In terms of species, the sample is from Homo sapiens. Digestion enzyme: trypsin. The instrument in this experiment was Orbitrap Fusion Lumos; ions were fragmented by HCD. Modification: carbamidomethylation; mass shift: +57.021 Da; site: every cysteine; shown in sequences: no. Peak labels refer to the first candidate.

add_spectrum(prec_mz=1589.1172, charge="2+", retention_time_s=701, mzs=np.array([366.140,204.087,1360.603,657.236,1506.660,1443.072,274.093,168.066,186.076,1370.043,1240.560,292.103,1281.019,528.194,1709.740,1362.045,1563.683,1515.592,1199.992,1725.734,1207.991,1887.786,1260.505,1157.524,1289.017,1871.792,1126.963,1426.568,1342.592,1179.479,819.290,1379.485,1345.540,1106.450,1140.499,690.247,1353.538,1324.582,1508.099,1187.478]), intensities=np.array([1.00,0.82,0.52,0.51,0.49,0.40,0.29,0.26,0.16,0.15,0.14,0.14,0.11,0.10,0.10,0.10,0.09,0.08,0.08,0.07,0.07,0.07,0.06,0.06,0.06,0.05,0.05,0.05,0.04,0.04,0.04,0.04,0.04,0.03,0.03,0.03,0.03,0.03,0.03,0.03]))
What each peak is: no assignments
Peptide: unknown
Precursor neutral mass: 3176.220 Da